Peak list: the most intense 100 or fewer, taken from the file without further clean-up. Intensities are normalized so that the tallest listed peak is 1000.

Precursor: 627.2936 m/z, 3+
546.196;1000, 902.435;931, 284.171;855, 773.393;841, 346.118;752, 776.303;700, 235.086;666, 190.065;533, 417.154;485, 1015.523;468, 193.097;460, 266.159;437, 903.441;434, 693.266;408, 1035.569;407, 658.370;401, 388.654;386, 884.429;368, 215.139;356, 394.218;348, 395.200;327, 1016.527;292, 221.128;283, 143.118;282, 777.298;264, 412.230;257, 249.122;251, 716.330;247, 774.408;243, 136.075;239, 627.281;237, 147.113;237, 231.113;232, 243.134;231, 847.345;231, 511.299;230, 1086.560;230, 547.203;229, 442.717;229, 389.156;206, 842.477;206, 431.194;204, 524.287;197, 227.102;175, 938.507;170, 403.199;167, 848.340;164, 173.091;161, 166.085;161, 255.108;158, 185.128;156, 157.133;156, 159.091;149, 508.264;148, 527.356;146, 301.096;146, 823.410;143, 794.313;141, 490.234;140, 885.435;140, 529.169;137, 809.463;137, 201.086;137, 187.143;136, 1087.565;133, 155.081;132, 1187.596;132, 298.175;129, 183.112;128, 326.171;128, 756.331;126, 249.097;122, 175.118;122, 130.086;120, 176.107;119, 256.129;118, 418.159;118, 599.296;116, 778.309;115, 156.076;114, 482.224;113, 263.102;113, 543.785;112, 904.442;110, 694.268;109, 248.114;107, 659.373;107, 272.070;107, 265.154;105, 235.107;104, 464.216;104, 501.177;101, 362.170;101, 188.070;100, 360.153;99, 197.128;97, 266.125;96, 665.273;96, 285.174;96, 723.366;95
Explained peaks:
- y1+, 147.11
- y2+, 284.17
- y3+, 412.23
- y4+, 511.30
- y5+, 658.37
- y6+, 773.39
- y7+, 902.44
- y8+, 1015.52
- y8++, 508.26
- y9+, 1086.56
- y9++, 543.79
- y10+, 1187.60
- b2+, 346.12
- b3+, 417.15
- b4+, 546.20
- b5+, 693.27
- b6+, 794.31
- y1-NH3+, 130.09
- y2-H2O+, 266.16
- y3-H2O+, 394.22
- y3-NH3+, 395.20
- y7-H2O+, 884.43
- y7-H2O++, 442.72
- b4-NH3+, 529.17
- b6-H2O+, 776.30
- b7-H2O+, 847.35
- a1+, 190.07
- a5+, 665.27
- int TA-H2O, 155.08
- int AL-CO, 157.13
- int TA, 173.09
- int AL, 185.13
- int AE, 201.09
- int LE-CO, 215.14
- int FT-CO, 221.13
- int FT-H2O, 231.11
- int DF-CO, 235.11
- int LE, 243.13
- int FT, 249.12
- int DF, 263.10
- int QH, 266.13
- int DFV, 362.17
- y2+ isotope, 285.17
- b3+ isotope, 418.16
- b4+ isotope, 547.20
- y5+ isotope, 659.37
- b5+ isotope, 694.27
- y7-H2O+ isotope, 885.44
- y7+ isotope, 903.44
- y7+ 2nd isotope, 904.44
- y8+ isotope, 1016.53
- y9+ isotope, 1087.57
Sequence: (+57.02)-C(+57.02)QAEFTALEDFVQHK
Est. probability: 75%

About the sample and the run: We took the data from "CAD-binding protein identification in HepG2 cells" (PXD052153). The sample originates from Homo sapiens. The sample: strain: HepG2; material: cell lysate; genotype: stable expression of FLAG-tagged CAD; treatment: pull-down with bait FLAG-CAD; extract: anti-FLAG M2 affinity purification, on-bead tryptic digest. Proteolytic enzyme: trypsin. The spectra come from Q Exactive, and fragmentation was by HCD.